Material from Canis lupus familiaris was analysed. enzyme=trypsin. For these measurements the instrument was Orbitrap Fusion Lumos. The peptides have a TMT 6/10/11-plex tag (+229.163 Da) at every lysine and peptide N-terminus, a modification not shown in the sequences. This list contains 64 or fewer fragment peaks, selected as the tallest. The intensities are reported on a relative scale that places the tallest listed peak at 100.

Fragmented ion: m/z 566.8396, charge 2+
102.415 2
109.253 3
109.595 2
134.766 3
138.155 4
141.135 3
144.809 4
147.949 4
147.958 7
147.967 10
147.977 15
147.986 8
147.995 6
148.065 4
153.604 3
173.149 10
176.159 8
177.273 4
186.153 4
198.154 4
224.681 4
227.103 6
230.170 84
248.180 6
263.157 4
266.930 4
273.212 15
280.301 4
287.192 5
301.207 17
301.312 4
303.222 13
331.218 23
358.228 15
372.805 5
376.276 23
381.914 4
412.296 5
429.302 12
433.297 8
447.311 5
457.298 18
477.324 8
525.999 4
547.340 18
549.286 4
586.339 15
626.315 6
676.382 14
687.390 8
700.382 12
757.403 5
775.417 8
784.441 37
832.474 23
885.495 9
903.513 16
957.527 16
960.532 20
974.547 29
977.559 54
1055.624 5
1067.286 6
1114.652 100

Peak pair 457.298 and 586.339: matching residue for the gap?
The step is 129.041; glutamate (E) has residue mass 129.043 and matches it.

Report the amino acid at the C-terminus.
Lysine, K.

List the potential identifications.
AGVENGK
Match confidence: 99%

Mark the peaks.
230.170 is intact tag; 376.276 is y1; 832.474 is y6; 547.340 is y3; 457.298 is b3; 301.207 is b1; 273.212 is a1; 586.339 is b4; 358.228 is b2; 676.382 is y4; 700.382 is b5; 429.302 is a3; 433.297 is y2; 757.403 is b6

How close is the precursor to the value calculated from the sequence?
m/z calculated: 566.8400. Resulting error: -0.6 ppm.

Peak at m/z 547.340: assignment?
The ion at m/z 547.340 is y3, corresponding to the last 3 residues (NGK), charge 1+.